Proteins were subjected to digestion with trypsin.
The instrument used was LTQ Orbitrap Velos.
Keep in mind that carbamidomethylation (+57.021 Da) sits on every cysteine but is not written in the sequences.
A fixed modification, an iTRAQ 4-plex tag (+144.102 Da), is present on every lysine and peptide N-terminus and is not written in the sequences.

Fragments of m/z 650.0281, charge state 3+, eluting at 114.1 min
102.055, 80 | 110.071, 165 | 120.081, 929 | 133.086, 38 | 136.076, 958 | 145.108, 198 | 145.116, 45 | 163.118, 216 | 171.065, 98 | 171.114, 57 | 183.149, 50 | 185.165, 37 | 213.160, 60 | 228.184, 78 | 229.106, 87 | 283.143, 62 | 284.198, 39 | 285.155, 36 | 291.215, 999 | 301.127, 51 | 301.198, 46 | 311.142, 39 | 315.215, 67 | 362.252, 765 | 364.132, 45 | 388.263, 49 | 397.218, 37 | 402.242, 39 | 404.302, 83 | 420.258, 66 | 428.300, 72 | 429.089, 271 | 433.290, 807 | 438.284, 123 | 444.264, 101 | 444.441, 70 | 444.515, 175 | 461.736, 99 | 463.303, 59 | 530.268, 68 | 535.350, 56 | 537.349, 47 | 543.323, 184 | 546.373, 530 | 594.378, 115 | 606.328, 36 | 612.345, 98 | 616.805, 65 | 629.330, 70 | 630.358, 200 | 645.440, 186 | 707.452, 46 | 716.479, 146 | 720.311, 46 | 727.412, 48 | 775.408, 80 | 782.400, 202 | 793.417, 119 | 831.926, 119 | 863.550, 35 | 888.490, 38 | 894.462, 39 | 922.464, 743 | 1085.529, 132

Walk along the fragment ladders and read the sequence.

The precursor is at m/z 650.0281, its charge is 3+, and its neutral mass is 1947.062 Da.

y ladder as read from the C-terminus, with water plus a proton (19.018) as the base:
y1 291.215: +272.197 = K(+144.10)
y2 362.252: +71.037 = A
y3 433.290: +71.038 = A
y4 546.373: +113.083 = L/I
y5 645.440: +99.067 = V
y6 716.479: +71.039 = A
y7 863.550: +147.071 = F
From the end of the y ladder to the whole peptide (MH+): 1084.52 = a gap (residues unknown)

The b series goes from the N-terminus, and its starting value is a proton (1.007):
b2 315.215: +314.208 = maybe A + V, or G + L/I, after taking off the terminal +144.10; order not shown
b3 428.300: +113.085 = L/I
b4 543.323: +115.023 = D
b5 630.358: +87.035 = S
b6 793.417: +163.059 = Y
b7 922.464: +129.047 = E
b8 1085.529: +163.065 = Y

These singly charged ions give only part of the sequence: [314.208 Da]LDSYEYFAVLAAK. L is written for L/I.

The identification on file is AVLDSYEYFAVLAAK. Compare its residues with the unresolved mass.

- [+144.1021]-AV: calculated 314.208, observed 314.208
Calculated mass 1947.060 Da; observed 1947.062 Da.

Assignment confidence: secure, 99%
Ion assignments: {"immonium E": 102.06, "immonium F": 120.08, "immonium Y": 136.08, "tag ion": 145.11, "internal-AV": 171.11, "internal-VL-CO": 185.17, "internal-VL": 213.16, "internal-YF-CO": 283.14, "internal-AVL": 284.20, "y1": 291.22, "internal-YF": 311.14, "b2": 315.22, "y2": 362.25, "b3": 428.30, "y3": 433.29, "b4": 543.32, "y4": 546.37, "b5-H2O": 612.35, "b5": 630.36, "y5": 645.44, "y6": 716.48, "b6-H2O": 775.41, "b6": 793.42, "y7": 863.55, "b7": 922.46, "b8": 1085.53}